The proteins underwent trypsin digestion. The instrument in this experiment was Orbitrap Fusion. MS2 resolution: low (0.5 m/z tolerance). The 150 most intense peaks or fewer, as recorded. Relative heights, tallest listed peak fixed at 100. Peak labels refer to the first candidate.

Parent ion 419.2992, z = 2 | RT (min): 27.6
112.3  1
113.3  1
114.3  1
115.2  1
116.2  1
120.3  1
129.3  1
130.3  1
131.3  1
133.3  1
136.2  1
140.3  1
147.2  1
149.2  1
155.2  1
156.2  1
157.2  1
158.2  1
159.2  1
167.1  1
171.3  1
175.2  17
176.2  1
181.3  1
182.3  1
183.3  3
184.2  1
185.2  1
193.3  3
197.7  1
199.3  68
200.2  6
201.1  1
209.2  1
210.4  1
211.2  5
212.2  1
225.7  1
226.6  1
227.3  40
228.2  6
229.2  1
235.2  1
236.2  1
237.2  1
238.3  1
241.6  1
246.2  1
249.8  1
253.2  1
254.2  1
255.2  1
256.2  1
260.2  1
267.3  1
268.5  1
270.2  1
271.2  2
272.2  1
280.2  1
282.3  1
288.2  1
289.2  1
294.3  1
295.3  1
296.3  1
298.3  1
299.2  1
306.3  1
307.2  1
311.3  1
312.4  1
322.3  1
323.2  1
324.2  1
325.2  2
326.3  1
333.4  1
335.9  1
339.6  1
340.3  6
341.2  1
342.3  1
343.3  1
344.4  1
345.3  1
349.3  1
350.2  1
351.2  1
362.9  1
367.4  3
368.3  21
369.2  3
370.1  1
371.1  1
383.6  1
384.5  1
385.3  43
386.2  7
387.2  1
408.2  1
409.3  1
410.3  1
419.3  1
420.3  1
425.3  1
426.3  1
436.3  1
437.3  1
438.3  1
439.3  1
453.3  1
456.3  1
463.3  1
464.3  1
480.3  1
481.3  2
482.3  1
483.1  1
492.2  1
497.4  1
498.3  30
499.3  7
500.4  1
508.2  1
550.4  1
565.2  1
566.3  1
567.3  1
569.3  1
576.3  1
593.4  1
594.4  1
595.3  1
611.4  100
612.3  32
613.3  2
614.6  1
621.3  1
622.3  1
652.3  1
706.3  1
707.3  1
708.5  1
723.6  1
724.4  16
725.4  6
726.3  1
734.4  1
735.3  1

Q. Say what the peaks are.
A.
175.2: y(1) +R
385.3: y(3) +PL
498.3: y(4) +I
611.4: y(5) +L
724.4: y(6) +L
227.3: b(2) +LL
340.3: b(3) +L
367.4: y(3)-H2O
368.3: y(3)-NH3
481.3: y(4)-NH3
199.3: a(2)
369.2: y(3)-NH3 isotope
386.2: y(3) isotope
482.3: y(4)-NH3 isotope
499.3: y(4) isotope
612.3: y(5) isotope
725.4: y(6) isotope

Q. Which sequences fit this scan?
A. LLLIPLR (confidence 0.98)

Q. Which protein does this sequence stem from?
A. Telomere-associated protein RIF1 (Rif1, Q9XZ34, Drosophila melanogaster), residues 198 to 204 (not unique: other genes encoding it, 5).